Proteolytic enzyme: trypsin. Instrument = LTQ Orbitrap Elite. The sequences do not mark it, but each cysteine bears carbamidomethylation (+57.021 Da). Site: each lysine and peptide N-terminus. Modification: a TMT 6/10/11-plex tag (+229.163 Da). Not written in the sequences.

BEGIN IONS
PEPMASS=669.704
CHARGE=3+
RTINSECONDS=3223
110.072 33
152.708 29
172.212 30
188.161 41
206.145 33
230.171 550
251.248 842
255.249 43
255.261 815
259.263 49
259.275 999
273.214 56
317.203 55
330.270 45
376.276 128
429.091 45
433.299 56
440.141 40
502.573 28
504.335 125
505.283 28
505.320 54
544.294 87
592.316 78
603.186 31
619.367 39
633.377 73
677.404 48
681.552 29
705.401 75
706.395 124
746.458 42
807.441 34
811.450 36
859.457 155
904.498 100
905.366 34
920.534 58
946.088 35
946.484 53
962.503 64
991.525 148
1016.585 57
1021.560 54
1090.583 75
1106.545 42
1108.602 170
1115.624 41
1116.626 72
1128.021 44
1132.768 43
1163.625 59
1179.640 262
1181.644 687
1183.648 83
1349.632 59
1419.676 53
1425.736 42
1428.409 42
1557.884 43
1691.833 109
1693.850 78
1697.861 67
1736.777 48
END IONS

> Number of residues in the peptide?
13 residues in total.

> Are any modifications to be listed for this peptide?
None to report.

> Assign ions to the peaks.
{"y1 +K": 376.276, "y2 +G": 433.299, "y3 +A": 504.335, "y4 +D": 619.367, "y5 +S": 706.395, "y6 +T": 807.441, "y7 +P": 904.498, "y8 +S": 991.525, "y9 +D": 1106.545, "b3 +AQD": 544.294, "b5 +KD": 1016.585, "b7-NH3": 1183.648, "b7-NH3²⁺": 592.316, "a1": 273.214, "intact tag": 230.171}

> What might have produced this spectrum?
  AQDKDSPTSDAGK, probability 99%

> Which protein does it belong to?
cellulase (MGAL_10B058072, A0A8B6CAT4), residues 747 to 759.

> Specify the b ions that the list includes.
b3 and b5.

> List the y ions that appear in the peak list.
y1, y2, y3, y4, y5, y6, y7, y8 and y9.

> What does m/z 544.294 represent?
The identity of the m/z 544.294 peak is b3: the first 3 residues (AQD), charge 1+.